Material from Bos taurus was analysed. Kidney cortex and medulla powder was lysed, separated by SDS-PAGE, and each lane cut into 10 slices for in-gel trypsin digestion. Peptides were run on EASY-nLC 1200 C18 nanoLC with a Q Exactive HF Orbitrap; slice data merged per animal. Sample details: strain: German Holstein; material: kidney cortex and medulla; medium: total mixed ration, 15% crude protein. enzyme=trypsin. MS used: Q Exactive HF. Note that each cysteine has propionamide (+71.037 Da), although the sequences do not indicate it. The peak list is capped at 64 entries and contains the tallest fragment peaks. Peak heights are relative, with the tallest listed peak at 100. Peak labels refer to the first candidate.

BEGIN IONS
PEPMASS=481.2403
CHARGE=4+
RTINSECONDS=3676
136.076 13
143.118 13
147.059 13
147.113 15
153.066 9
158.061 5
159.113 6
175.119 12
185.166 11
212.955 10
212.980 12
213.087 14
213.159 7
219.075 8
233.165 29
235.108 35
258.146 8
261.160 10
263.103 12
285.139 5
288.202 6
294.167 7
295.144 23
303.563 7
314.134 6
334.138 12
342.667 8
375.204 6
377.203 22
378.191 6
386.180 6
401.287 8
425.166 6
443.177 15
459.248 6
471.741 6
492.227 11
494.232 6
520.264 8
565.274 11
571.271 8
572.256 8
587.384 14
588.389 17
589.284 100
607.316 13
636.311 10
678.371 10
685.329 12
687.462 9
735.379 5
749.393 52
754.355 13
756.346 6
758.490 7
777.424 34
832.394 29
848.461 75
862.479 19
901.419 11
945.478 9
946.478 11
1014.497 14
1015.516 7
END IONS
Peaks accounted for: 147.113 = y1, 233.165 = a2, 258.146 = y2-H2O, 261.160 = b2, 295.144 = y5²⁺, 314.134 = internal PDT, 377.203 = y3, 386.180 = internal TFH, 443.177 = internal PDTE, 492.227 = y4, 571.271 = y5-H2O, 572.256 = y5-NH3, 589.284 = y5, 685.329 = y6-NH3, 832.394 = b7, 945.478 = b8
Best hit: LFTFHADICTLPDTEK
Certainty: 90%
Mods: only the fixed ones
Calculated mass: 1920.9292 Da
Matched intensity: 34%
Backbone bonds with an ion: 7 of 15
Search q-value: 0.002
Protein match: Albumin (ALB, P02769)
Protein positions: 529-544
Protein's organism: Bos taurus
Order not fixed by the main ion series: L1-F2, T3-D7, C9-L11, T14-E15